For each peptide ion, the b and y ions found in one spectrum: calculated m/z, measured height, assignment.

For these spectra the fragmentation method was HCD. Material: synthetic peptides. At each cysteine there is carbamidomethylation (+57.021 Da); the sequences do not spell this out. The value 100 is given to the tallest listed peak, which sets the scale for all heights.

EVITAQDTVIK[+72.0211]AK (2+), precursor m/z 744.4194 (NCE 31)
147.113	35	y1
218.150	24	y2
229.118	100	b2
342.202	11	b3
418.266	52	y3
443.250	16	b4
487.779	5	y8 2+
531.350	41	y4
573.822	1	y10 2+
630.364	8	y11 2+
630.419	3	y5
642.346	1	b6
731.466	12	y6
846.493	29	y7
858.420	2	b8
974.552	38	y8
1045.589	22	y9
1070.573	6	b10
1146.636	55	y10
1259.721	6	y11

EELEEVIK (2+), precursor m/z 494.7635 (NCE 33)
147.113	82	y1
259.092	54	b2
260.197	64	y2
359.265	29	y3
365.721	7	y6 2+
372.177	33	b3
488.308	71	y4
617.350	100	y5
729.330	3	b6
730.435	71	y6
859.477	6	y7

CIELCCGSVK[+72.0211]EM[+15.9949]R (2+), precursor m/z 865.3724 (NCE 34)
175.119	100	y1
322.154	24	y2
451.197	22	y3
651.313	32	y4
894.435	52	y7

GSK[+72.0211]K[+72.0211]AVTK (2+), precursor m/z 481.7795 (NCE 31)
145.061	34	b2
147.113	89	y1
248.160	79	y2
345.177	17	b3
347.229	27	y3
408.727	1	b7 2+
409.753	63	y6 2+
418.266	56	y4
453.269	33	y7 2+
545.293	8	b4
616.330	12	b5
618.382	100	y5
715.398	4	b6
816.446	4	b7
818.498	37	y6
905.530	1	y7

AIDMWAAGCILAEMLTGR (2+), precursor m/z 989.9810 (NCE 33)
175.119	100	y1
185.128	26	b2
232.140	30	y2
300.155	38	b3
333.188	42	y3
446.272	28	y4
816.371	28	b8
1291.650	23	y12
1362.687	32	y13

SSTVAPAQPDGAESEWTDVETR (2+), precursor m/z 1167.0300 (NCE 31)
175.071	2	b2
175.119	14	y1
276.119	37	b3
276.167	19	y2
375.187	23	b4
405.209	23	y3
446.225	43	b5
504.278	27	y4
543.277	2	b6
614.314	7	b7
619.305	14	y5
690.307	3	y12 2+
720.352	15	y6
742.373	31	b8
796.347	26	y14 2+
860.376	13	y15 2+
906.432	11	y7
944.421	52	y17 2+
954.453	1	b10
979.940	49	y18 2+
1011.474	2	b11
1029.474	4	y19 2+
1035.474	7	y8
1082.511	4	b12
1122.506	11	y9
1123.514	11	y21 2+
1251.549	11	y10
1298.586	4	b14
1322.586	11	y11
1379.607	12	y12
1494.634	1	y13
1591.687	100	y14
1719.746	8	y15
1887.836	32	y17

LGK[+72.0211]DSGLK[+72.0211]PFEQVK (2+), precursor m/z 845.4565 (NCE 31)
147.113	12	y1
171.113	5	b2
246.181	6	y2
371.229	43	b3
374.240	8	y3
472.258	2	b8 2+
474.263	1	y7 2+
486.256	17	b4
503.282	12	y4
559.316	1	y9 2+
573.288	14	b5
630.309	9	b6
650.351	3	y5
658.840	1	b11 2+
743.393	10	b7
747.404	100	y6
760.404	5	y12 2+
943.509	9	b8
947.520	32	y7
1060.604	7	y8
1117.625	15	y9
1204.657	18	y10
1319.684	18	y11

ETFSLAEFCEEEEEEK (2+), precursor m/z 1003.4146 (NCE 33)
147.113	16	y1
231.098	32	b2
276.155	22	y2
378.166	14	b3
405.198	10	y3
465.198	10	b4
534.241	26	y4
663.283	30	y5
792.326	22	y6
921.368	24	y7
1081.399	39	y8
1228.467	69	y9
1357.510	63	y10
1428.547	100	y11
1628.663	23	y13

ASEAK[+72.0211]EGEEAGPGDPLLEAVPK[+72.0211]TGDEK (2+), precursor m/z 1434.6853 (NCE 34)
276.155	3	y2
288.119	4	b3
448.204	6	y4
549.251	17	y5
559.272	4	b5
749.368	5	y6
846.420	100	y7
945.489	8	y8
1016.526	9	y9
1145.568	3	y10
1258.652	7	y11
1468.789	8	y13

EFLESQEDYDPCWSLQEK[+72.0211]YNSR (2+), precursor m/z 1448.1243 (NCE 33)
175.119	32	y1
262.151	18	y2
277.118	43	b2
376.194	32	y3
390.202	14	b3
539.257	53	y4
739.373	58	y5
868.416	70	y6
996.474	52	y7
1109.559	30	y8
1196.591	100	y9
1382.670	32	y10